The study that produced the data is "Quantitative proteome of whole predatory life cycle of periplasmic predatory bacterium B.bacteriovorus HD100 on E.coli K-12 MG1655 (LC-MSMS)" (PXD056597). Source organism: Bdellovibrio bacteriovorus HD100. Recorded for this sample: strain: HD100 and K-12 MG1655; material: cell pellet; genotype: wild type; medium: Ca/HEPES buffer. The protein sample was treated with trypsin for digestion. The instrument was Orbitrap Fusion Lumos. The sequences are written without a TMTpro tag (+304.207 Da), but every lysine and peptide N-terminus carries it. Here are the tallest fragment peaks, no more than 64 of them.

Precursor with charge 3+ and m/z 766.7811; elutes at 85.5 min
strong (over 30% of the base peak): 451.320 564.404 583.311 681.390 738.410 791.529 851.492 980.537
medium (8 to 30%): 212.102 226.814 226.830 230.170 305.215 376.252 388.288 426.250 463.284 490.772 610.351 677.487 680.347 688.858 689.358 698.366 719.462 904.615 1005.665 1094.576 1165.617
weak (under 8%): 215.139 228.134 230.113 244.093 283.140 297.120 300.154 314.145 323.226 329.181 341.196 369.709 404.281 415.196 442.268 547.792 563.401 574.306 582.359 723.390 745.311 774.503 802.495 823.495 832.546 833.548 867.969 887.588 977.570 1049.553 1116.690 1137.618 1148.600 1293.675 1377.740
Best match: ASFAGLENAQTLNLLK
Certainty: very strong
Elemental formula: C91[13C]14H174N22[15N]4O30
Theoretical neutral mass: 2297.3240 Da
Precursor mass error: -1.1 ppm
Measured neutral mass: 2297.321 Da
Peak annotations: [(451.32, "y1+"), (564.40, "y2+"), (738.41, "b5+"), (851.49, "b6+"), (791.53, "y4+"), (681.39, "b4+"), (980.54, "b7+"), (677.49, "y3+"), (1165.62, "b9+"), (610.35, "b3+"), (1094.58, "b8+"), (212.10, "internal QT-H2O"), (376.25, "b1+"), (904.62, "y5+"), (305.22, "whole tag"), (1005.67, "y6+"), (463.28, "b2+"), (1293.68, "b10+"), (823.50, "a6+"), (774.50, "y4-NH3+"), (244.09, "internal EN"), (228.13, "internal LN"), (887.59, "y5-NH3+"), (1148.60, "b9-NH3+"), (215.14, "internal TL"), (582.36, "a3+"), (329.18, "internal TLN"), (300.15, "internal GLE"), (442.27, "internal TLNL"), (1137.62, "a9+"), (230.11, "internal QT"), (314.15, "internal NAQ"), (415.20, "internal NAQT"), (1116.69, "y7-NH3+")]